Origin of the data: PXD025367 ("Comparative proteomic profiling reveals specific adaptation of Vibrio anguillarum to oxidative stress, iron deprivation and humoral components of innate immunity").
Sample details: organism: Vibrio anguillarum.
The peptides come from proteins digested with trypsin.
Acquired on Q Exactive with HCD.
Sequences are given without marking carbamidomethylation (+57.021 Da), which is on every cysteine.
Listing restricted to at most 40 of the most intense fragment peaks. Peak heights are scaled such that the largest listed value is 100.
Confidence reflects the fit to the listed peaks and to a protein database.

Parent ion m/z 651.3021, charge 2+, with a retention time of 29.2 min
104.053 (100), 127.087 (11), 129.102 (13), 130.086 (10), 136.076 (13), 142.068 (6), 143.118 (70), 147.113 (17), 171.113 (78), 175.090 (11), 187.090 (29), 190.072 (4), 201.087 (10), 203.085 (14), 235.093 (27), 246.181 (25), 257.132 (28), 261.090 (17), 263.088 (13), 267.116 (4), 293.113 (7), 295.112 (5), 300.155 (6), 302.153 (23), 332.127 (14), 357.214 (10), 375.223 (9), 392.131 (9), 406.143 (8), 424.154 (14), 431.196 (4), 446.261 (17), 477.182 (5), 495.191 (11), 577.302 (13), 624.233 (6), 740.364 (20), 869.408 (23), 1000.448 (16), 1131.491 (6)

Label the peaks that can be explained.
- 147.113: y1 +K
- 246.181: y2 +V
- 375.223: y3 +Q(deam)
- 446.261: y4 +A
- 577.302: y5 +M
- 740.364: y6 +Y
- 869.408: y7 +E
- 1000.448: y8 +M
- 1131.491: y9 +M
- 171.113: b2 +VA
- 302.153: b3 +M
- 129.102: y1-18
- 130.086: y1-17
- 357.214: y3-18
- 143.118: a2
- 175.090: internal AM-28
- 201.087: internal AQ(deam)
- 203.085: internal AM
- 235.093: internal MM-28
- 261.090: internal ME
- 263.088: internal MM
- 267.116: internal YM-28
- 293.113: internal EY
- 295.112: internal YM
- 300.155: internal AQ(deam)V
- 332.127: internal MAQ(deam)
- 392.131: internal MME
- 406.143: internal MEY-18
- 424.154: internal MEY
- 431.196: internal MAQ(deam)V
- 495.191: internal EYMA
- 104.053: imm. M
- 136.076: imm. Y

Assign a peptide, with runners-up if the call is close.
VAMMEYMAQ(deam)VK - 99%

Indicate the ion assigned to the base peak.
m/z 104.053 is assigned as imm. M, that is, the immonium ion of methionine.